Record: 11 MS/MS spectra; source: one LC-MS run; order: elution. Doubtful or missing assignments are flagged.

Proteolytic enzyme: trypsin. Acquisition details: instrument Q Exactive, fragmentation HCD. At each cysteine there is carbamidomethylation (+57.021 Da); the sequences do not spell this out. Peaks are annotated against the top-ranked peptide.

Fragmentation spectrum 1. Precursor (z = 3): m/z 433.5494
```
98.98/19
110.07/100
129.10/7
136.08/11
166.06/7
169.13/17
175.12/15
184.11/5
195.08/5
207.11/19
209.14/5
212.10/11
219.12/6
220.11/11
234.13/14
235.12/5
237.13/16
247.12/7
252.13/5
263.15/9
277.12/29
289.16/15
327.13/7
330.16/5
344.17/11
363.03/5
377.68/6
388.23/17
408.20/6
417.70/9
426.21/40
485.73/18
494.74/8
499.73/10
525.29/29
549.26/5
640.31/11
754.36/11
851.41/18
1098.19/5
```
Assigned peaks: none made
Best candidate: none found

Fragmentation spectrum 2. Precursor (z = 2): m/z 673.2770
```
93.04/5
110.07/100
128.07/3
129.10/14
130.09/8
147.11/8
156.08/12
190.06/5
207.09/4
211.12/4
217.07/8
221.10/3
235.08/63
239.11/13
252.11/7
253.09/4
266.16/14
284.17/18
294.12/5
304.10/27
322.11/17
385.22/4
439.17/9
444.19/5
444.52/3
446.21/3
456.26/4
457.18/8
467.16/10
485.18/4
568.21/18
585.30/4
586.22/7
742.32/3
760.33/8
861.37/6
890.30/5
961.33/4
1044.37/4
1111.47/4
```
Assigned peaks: none made
Best candidate: no reliable match

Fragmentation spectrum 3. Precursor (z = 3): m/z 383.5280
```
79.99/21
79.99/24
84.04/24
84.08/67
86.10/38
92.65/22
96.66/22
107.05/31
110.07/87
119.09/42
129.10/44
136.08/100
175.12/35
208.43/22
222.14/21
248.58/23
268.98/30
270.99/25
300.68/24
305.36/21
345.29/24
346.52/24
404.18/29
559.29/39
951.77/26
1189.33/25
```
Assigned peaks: none made
Best candidate: not identified

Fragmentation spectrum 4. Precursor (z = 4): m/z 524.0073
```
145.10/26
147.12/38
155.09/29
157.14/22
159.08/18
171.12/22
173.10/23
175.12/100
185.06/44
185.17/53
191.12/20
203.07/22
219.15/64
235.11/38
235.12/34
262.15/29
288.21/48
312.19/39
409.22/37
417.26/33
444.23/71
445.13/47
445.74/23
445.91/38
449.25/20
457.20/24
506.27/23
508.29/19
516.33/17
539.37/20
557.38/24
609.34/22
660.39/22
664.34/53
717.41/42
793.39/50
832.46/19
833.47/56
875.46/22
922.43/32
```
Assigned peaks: none made
Best candidate: no reliable match

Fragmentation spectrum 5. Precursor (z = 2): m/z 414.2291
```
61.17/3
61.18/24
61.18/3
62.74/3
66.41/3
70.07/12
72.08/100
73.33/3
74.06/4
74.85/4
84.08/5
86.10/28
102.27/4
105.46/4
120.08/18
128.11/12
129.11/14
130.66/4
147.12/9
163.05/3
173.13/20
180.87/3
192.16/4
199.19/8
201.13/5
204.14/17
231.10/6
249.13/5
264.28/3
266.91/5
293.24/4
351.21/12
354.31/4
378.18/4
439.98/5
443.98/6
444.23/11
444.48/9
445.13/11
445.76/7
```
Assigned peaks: none made
Best candidate: none found

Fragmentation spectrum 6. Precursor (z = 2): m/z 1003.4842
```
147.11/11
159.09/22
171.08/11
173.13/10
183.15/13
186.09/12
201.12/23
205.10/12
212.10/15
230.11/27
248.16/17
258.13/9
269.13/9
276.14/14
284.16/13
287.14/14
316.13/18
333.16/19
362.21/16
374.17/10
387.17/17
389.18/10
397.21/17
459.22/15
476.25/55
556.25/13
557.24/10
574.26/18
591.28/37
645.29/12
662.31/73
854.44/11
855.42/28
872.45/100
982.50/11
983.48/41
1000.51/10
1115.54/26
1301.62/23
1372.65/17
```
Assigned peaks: none made
Best candidate: not identified

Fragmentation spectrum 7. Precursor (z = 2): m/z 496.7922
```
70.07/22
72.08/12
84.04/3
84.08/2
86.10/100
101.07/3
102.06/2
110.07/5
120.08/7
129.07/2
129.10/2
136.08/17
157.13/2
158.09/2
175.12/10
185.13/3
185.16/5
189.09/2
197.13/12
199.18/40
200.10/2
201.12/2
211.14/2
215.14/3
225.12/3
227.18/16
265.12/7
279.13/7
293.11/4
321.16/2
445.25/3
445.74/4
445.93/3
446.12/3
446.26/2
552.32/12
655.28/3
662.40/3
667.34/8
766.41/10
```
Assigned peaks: 72.08 -> immonium V | 86.10 -> immonium L/I | 136.08 -> immonium Y | 158.09 -> y(1)-NH3 | 175.12 -> y(1) | 197.13 -> int LT-H2O | 199.18 -> a(2) | 215.14 -> int LT | 227.18 -> b(2) | 265.12 -> int TY | 321.16 -> y(2)-NH3 | 552.32 -> y(4) | 667.34 -> y(5) | 766.41 -> y(6)
Best candidate: LLVDLTYR
How sure: moderate, 75%

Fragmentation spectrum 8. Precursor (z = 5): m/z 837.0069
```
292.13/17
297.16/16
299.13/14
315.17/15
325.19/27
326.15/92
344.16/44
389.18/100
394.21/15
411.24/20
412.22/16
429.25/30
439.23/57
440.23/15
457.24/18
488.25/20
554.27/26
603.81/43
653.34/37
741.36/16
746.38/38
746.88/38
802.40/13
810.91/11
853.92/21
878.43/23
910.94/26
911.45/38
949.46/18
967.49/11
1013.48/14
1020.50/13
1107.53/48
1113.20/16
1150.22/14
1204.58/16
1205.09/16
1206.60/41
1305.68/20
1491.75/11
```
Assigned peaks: 297.16 -> b(3)-H2O | 315.17 -> b(3) | 394.21 -> y(3)-H2O | 412.22 -> y(3) | 429.25 -> a(5) | 439.23 -> b(5)-H2O | 457.24 -> b(5) | 603.81 -> y(10) 2+ | 746.38 -> y(14) 2+ | 746.88 -> y(14) 2+ isotope | 1206.60 -> y(10) | 1491.75 -> y(14)
Best candidate: SQVAAESTAGLDQQFVGLDLKSSDNQNGGGNTESILHFVF
How sure: weak, 45%

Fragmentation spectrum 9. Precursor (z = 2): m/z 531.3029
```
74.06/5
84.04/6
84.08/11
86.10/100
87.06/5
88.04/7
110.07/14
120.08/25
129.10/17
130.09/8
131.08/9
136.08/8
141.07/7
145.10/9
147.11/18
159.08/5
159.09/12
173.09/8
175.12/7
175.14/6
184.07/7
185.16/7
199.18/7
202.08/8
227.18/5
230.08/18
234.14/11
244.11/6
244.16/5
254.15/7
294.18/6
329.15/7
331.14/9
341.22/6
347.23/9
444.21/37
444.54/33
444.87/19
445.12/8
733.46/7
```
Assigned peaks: 84.08 -> immonium K-NH3 | 86.10 -> immonium L/I | 87.06 -> a(1) | 88.04 -> immonium D | 120.08 -> immonium F | 129.10 -> y(1)-H2O | 130.09 -> y(1)-NH3 | 147.11 -> y(1) | 202.08 -> a(2) | 230.08 -> b(2) | 294.18 -> y(2) | 329.15 -> b(3) | 341.22 -> int GVLA | 733.46 -> y(7)
Best candidate: NDVVGVLAFK
How sure: weak, 60%

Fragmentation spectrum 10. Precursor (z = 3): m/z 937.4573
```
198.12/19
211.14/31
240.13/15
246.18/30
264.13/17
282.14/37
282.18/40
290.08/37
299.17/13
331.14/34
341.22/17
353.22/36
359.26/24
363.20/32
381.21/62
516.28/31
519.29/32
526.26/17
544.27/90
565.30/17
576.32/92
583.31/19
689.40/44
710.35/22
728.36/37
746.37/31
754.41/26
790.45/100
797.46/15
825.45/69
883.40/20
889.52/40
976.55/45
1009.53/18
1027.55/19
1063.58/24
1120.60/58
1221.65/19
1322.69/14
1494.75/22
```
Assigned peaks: none made
Best candidate: none found

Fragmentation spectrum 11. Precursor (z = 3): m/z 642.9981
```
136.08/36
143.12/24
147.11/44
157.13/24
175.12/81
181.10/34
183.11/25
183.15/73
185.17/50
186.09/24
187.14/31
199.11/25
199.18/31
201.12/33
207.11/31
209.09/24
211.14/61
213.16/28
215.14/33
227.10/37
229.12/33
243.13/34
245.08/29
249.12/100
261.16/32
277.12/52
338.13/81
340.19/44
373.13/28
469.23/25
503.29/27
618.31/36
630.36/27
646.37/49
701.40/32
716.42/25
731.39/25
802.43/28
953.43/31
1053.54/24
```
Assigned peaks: none made
Best candidate: no confident match